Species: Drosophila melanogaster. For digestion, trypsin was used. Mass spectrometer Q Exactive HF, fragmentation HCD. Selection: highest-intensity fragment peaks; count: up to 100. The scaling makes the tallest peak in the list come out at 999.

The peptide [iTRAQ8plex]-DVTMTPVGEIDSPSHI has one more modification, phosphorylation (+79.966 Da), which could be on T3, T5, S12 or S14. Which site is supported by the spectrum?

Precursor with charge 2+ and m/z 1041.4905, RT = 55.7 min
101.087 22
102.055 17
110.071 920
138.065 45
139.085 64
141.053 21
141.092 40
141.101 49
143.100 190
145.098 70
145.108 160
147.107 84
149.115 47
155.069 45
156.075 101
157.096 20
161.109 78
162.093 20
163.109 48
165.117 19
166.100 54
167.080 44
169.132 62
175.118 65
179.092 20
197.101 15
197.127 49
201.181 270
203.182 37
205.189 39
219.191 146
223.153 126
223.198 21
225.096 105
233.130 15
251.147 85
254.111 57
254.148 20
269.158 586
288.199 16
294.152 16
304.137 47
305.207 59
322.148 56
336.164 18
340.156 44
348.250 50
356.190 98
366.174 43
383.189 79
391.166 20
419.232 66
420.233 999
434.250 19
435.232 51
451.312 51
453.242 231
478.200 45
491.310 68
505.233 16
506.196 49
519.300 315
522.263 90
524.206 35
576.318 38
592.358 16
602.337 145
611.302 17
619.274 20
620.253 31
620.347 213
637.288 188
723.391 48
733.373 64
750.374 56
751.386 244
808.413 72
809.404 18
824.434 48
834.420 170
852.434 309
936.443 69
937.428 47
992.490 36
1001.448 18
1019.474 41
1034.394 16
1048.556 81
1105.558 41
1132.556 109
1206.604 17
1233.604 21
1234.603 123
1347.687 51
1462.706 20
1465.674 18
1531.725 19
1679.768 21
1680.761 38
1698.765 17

The modification is placed on S12, which gives [iTRAQ8plex]-DVTMTPVGEIDS[Phospho]PSHI. y3 at 356.190 and y4 at 453.242 can be explained by S12 but not by S14. S12 fits b5 at 852.434, b7 at 1048.556 and b9 at 1234.603; the alternative, T5, fails to. Checked against b3 at 620.347, b4 at 751.386 and b5 at 852.434: S12 fits, no fit for T3.

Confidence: secure, 99%
Marked peaks: {"y2": 269.158, "y3": 356.190, "y4": 453.242, "y9": 1034.394, "b1": 420.233, "b2": 519.300, "b3": 620.347, "b4": 751.386, "b5": 852.434, "b7": 1048.556, "b8": 1105.558, "b9": 1234.603, "b10": 1347.687, "b11": 1462.706, "y2-H2O": 251.147, "y4-H2O": 435.232, "y5-H3PO4": 522.263, "y6-H3PO4": 637.288, "y7-H3PO4": 750.374, "y9-H3PO4": 936.443, "y11-H3PO4": 1132.556, "y12-H3PO4": 1233.604, "y14-H3PO4": 1465.674, "b3-H2O": 602.337, "b4-H2O": 733.373, "b5-H2O": 834.420, "b12-H3PO4": 1531.725, "a2": 491.310, "a3": 592.358, "a4": 723.391, "a5": 824.434, "precursor-H3PO4^2+": 992.490, "int VG": 157.096, "int PV-CO": 169.132, "int SH-CO": 197.101, "int PV": 197.127, "int SH": 225.096, "int PVG": 254.148, "int PSH-H2O": 304.137, "int PSH": 322.148, "int PVGE": 383.189, "Imm-E": 102.055, "Imm-H": 110.071, "tag ion": 305.207}